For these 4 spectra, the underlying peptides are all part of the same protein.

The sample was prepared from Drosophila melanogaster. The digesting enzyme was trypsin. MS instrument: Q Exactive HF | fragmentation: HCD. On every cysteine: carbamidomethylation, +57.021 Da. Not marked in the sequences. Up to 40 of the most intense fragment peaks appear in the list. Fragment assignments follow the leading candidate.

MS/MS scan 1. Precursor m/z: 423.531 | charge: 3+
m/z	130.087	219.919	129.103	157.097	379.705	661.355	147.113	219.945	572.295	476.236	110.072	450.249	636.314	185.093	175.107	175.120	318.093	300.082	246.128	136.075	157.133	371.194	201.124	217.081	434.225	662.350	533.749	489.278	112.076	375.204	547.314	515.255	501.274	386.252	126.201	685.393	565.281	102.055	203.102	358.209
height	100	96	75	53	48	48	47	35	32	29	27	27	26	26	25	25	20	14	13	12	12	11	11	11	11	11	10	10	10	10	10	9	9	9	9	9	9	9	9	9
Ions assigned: 130.09 -> y1-NH3 | 129.10 -> y1-H2O | 147.11 -> y1 | 476.24 -> y8++ | 450.25 -> y3 | 636.31 -> y5 | 185.09 -> b2-H2O | 175.11 -> a2 | 318.09 -> internal-DSD | 300.08 -> internal-DSD-H2O | 533.75 -> y9++ | 375.20 -> y6++ | 386.25 -> y3-CH4SO | 565.28 -> y4 | 203.10 -> b2
Peptide: TTDSDLADM[+15.9949]RK - 99%

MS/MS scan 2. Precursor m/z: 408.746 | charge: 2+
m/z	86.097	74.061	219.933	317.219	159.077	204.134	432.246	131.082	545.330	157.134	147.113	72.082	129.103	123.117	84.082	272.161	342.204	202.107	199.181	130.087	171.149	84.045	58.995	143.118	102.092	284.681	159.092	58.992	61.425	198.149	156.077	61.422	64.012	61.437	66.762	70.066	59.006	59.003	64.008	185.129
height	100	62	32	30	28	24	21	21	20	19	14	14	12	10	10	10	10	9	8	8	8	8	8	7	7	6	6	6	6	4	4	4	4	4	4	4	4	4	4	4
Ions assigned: 86.10 -> immonium L/I | 74.06 -> a1 | 317.22 -> y3 | 159.08 -> b2 | 204.13 -> y2 | 432.25 -> y4 | 131.08 -> a2 | 545.33 -> y5 | 147.11 -> y1 | 129.10 -> y1-H2O | 84.08 -> immonium K-NH3 | 272.16 -> b3 | 342.20 -> internal-LLD | 130.09 -> y1-NH3
Peptide: TGLLDLGK - 99%

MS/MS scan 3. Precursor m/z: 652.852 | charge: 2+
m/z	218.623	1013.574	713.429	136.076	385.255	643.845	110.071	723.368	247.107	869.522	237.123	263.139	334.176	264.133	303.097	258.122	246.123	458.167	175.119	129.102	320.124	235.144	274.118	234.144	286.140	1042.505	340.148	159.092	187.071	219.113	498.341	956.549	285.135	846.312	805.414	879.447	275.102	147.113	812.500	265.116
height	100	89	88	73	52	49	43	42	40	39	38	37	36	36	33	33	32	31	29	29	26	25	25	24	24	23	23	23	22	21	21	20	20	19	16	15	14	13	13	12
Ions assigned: 1013.57 -> y10 | 713.43 -> y6 | 136.08 -> immonium Y | 385.26 -> y3 | 643.85 -> precursor-H2O++ | 869.52 -> y8 | 264.13 -> a2 | 175.12 -> y1 | 274.12 -> b2-H2O | 498.34 -> y4 | 956.55 -> y9 | 275.10 -> b2-NH3 | 812.50 -> y7
Peptide: QYGSGVSQLPLR - 99%

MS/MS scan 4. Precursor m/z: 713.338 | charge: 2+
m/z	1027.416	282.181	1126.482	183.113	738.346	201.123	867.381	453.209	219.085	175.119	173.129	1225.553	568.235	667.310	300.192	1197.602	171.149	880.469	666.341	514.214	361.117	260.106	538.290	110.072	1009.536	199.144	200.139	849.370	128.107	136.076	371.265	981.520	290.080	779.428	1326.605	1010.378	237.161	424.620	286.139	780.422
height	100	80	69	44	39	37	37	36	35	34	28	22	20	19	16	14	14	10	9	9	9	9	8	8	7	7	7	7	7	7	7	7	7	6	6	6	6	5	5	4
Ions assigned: 1027.42 -> y8 | 282.18 -> b3-H2O | 1126.48 -> y9 | 183.11 -> b2-H2O | 738.35 -> y6 | 201.12 -> b2 | 867.38 -> y7 | 453.21 -> y3 | 175.12 -> y1 | 173.13 -> a2 | 1225.55 -> y10 | 568.24 -> y4 | 667.31 -> y5 | 300.19 -> b3 | 171.15 -> internal-VV-CO | 514.21 -> y8++ | 361.12 -> internal-CEA | 260.11 -> internal-VC | 199.14 -> internal-VV | 849.37 -> y7-H2O | 136.08 -> immonium Y | 290.08 -> internal-CE | 1326.61 -> y11 | 1010.38 -> y8-NH3 | 286.14 -> internal-AVD
Peptide: VTVVCEAVDYDR - 99%

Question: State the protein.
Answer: Bifunctional purine biosynthesis protein ATIC (BEST:GH11240, Q9VC18).

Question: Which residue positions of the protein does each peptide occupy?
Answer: TGLLDLGK (15-22), TTDSDLADMRK (80-90), VTVVCEAVDYDR (142-153), QYGSGVSQLPLR (194-205).

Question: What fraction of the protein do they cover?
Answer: Sequence coverage is 7% (43 of 590 residues).